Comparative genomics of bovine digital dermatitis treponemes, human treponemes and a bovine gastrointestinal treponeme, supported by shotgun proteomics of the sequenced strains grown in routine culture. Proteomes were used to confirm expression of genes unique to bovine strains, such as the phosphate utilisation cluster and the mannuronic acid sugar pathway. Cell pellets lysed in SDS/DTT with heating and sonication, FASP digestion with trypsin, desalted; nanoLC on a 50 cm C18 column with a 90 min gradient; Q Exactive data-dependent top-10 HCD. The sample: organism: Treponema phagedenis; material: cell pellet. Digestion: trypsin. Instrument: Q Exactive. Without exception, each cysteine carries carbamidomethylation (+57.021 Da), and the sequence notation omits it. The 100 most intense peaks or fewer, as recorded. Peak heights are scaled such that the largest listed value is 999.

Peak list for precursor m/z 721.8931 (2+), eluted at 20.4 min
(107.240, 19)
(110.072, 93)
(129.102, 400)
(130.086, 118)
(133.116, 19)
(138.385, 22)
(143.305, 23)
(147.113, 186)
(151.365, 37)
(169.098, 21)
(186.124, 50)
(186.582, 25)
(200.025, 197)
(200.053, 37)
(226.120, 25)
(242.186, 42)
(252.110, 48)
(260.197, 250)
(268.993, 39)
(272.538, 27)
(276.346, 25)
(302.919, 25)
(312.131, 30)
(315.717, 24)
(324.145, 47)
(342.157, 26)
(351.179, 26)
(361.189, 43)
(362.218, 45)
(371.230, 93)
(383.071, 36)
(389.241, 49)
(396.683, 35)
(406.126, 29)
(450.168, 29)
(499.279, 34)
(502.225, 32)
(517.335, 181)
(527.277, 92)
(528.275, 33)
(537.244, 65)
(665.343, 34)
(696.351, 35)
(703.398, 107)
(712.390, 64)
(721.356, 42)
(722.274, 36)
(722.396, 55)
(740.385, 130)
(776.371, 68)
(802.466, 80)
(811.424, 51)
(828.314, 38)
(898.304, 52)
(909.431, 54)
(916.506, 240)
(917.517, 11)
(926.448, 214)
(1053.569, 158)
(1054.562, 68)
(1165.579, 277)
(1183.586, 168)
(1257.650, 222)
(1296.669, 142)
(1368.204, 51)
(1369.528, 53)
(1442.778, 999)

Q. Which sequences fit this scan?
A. GKGFHNVADKELK
Confidence: firm
Runners-up: none in contention

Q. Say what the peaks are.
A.
ion	m/z
immonium H	110.072
y1-H2O	129.102
y1-NH3	130.086
y1	147.113
b2-NH3	169.098
b2	186.124
b3-NH3	226.120
y2-H2O	242.186
int. HN	252.110
y2	260.197
int. GFH	342.157
int. HNV	351.179
y3-H2O	371.230
y3	389.241
a5	499.279
y4	517.335
b5	527.277
y6	703.398
a7	712.390
b7	740.385
y7	802.466
b8	811.424
y8	916.506
y8 isotope	917.517
b9	926.448
y9	1053.569
b11-H2O	1165.579
b11	1183.586
y11	1257.650
b12	1296.669
prec	1442.778

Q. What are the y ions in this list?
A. y1, y2, y3, y4, y6, y7, y8, y9 and y11.

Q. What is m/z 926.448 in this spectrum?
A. The peak at m/z 926.448 comes from b9, that is, the first 9 residues (GKGFHNVAD), charge 1+.

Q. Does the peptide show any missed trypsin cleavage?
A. No cut occurred after K2 and K10, so the count is 2.

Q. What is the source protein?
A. D-ribose ABC transporter substrate-binding protein (FUT82_10675, A0AAE6M819, Treponema phagedenis), residues 170 to 182 (not unique: other genes encoding it, 1).